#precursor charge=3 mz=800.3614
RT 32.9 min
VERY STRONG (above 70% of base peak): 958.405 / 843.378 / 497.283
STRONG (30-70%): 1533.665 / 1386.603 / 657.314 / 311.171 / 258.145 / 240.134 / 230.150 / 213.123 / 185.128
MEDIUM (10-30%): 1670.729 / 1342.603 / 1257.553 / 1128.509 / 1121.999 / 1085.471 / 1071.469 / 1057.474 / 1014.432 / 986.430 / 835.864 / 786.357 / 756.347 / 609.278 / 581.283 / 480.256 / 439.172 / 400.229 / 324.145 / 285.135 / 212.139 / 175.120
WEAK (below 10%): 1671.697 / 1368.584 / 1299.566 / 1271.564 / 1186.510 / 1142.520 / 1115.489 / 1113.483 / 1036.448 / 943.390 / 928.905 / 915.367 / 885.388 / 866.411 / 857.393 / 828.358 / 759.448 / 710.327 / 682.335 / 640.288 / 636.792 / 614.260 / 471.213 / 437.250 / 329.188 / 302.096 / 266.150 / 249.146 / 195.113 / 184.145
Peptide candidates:
  [Carbamidomethyl]-VTAVDWHFEEAVDGEC[Carbamidomethyl]PPQR (80%)
Observed mass: 2398.062 Da
Peak identities:
175.120	y1
195.113	int(PP)
230.150	a2
240.134	b2-18
249.146	y4^2+
258.145	b2
285.135	int(HF)
302.096	int(DGE)
311.171	b3-18
324.145	int(WH)
400.229	y3
439.172	int(DWH)
471.213	int(WHF)
480.256	y4-17
497.283	y4
640.288	y5-17
657.314	y5
786.357	y6
835.864	y14^2+
843.378	y7
866.411	b7
928.905	y15^2+
958.405	y8
1057.474	y9
1071.469	y18^2+
1113.483	y19-17^2+
1121.999	y19^2+
1128.509	y10
1142.520	b9
1257.553	y11
1271.564	b10
1342.603	b11
1368.584	y12-18
1386.603	y12
1533.665	y13
1670.729	y14

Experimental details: The sample was prepared from Homo sapiens. Digest: trypsin. These are HCD spectra acquired on Q Exactive.